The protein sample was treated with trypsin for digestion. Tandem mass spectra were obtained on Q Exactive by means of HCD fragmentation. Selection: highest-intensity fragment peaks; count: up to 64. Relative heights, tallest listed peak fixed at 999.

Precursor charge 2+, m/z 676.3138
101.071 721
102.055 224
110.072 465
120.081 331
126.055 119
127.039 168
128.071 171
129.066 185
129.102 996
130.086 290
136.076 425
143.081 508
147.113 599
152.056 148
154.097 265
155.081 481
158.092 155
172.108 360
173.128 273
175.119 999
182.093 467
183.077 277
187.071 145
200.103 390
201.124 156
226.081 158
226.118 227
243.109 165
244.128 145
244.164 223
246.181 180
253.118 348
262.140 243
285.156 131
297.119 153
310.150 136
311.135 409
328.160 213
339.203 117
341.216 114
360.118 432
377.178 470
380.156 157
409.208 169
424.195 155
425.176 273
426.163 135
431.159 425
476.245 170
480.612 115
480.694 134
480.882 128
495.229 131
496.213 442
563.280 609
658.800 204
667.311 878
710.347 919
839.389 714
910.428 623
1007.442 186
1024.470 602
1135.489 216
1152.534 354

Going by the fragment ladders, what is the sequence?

The precursor ion (m/z 676.3138, charge 2+) has a neutral mass of 1350.613 Da.

y ladder from the C-terminus, baseline water + proton = 19.018:
y1 175.119: +156.101 = R
y3 377.178: +202.059 = tentatively A + M, or C + V, or D + S, order unknown
y4 476.245: +99.067 = V
y5 563.280: +87.035 = S
y6 710.347: +147.067 = F
y7 839.389: +129.042 = E
y8 910.428: +71.039 = A
y9 1024.470: +114.042 = N
y10 1152.534: +128.064 = Q
What remains between the final y ion and the whole peptide (MH+)? 199.09 = tentatively A + Q, order unknown

b ions read from the N-terminal end; the starting point is a proton (1.007):
b2 200.103: +199.096 = tentatively A + Q, order unknown
b3 328.160: +128.057 = Q

Sequence with mass gaps: <199.096>QNAEFSV<202.059>R.

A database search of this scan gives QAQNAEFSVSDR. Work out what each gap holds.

199.096 = QA (calculated 199.096)
202.059 = SD (calculated 202.059)
The whole peptide comes to 1350.616 Da, against 1350.613 measured.

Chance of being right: 99%
Peak assignments:
175.119  y_1
377.178  y_3
476.245  y_4
563.280  y_5
710.347  y_6
839.389  y_7
910.428  y_8
1024.470  y_9
1152.534  y_10
200.103  b_2
328.160  b_3
158.092  y_1-17
1007.442  y_9-17
182.093  b_2-18
183.077  b_2-17
310.150  b_3-18
311.135  b_3-17
424.195  b_4-18
425.176  b_4-17
495.229  b_5-18
496.213  b_5-17
101.071  a_1
172.108  a_2
667.311  parent-18^2
243.109  QN internal
102.055  imm. E
120.081  imm. F